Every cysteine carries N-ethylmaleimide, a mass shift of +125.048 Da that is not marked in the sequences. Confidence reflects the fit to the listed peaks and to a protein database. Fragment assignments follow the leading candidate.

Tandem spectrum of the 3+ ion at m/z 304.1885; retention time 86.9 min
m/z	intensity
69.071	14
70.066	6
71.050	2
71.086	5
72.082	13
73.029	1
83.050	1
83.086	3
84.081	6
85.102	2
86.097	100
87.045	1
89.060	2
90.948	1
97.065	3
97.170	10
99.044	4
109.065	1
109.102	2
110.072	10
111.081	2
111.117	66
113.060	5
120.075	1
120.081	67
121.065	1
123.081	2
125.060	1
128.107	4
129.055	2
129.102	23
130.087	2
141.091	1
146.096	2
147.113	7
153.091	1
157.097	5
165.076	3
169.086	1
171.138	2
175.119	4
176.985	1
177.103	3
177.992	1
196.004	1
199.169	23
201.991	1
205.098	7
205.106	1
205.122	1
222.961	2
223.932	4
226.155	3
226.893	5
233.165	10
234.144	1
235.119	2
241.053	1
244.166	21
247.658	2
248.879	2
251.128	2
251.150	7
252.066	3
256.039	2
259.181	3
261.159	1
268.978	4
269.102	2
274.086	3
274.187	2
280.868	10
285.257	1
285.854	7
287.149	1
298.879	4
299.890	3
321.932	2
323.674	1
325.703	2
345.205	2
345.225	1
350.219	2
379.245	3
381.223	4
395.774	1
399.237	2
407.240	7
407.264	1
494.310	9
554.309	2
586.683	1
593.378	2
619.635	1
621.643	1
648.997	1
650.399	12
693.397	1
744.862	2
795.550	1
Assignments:
  147.113 y1
  244.166 y2
  381.223 y3
  494.310 y4
  247.658 y4^2
  593.378 y5
  650.399 y6
  325.703 y6^2
  399.237 y7^2
  261.159 b2
  129.102 y1-H2O
  130.087 y1-NH3
  226.155 y2-H2O
  233.165 a2
  157.097 int GV
  177.103 int FG-CO
  205.098 int FG
  235.119 int HP
  251.150 int LH
  350.219 int VLH
  407.240 int GVLH
  70.066 imm P
  72.082 imm V
  84.081 imm K-NH3
  86.097 imm L/I
  110.072 imm H
  120.081 imm F
Rank 1: IFGVLHPK - very high
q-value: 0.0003
From protein: DNA ligase 4 (DNAlig4, Q8MS06)
Protein positions: 197-204
Precursor neutral mass: 909.544 Da

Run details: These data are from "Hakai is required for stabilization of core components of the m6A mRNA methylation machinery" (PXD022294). Biological source: Drosophila melanogaster. Conditions of this sample: strain: S2R+; material: cells; genotype: control knockdown (lacZ dsRNA). Proteins were digested with trypsin. Instrument = Q Exactive Plus; fragmentation = HCD.